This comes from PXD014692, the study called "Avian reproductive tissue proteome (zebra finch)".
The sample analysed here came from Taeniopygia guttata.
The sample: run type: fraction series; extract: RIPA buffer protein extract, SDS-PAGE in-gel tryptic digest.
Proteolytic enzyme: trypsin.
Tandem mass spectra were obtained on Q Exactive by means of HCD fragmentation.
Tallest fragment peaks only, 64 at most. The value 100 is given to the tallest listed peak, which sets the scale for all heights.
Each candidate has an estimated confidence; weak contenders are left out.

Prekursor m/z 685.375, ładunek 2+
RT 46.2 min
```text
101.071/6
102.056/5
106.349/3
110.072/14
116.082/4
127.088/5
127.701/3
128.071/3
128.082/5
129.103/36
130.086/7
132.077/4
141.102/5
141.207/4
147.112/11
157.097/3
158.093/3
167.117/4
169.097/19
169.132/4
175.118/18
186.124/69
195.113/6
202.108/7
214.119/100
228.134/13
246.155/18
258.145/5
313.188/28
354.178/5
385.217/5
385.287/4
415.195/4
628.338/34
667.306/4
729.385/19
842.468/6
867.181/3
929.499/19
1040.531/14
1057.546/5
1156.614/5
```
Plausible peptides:
1) NVVQSITPQQQK (very strong, 99%)
Theoretical neutral mass: 1368.7361 Da | Intensity explained: 71% | Precursor neutral mass: 1368.735 Da
Annotated peaks: imm(Q) (101.071) | y1-H2O+ (129.103) | y1-NH3+ (130.086) | y1+ (147.112) | a2+ (186.124) | b2+ (214.119) | int VQ (228.134) | y2-NH3+ (258.145) | b3+ (313.188) | int PQQ (354.178) | y3-H2O+ (385.217) | y5+ (628.338) | y6+ (729.385) | y7+ (842.468) | y8+ (929.499) | y9-NH3+ (1040.531) | y10+ (1156.614)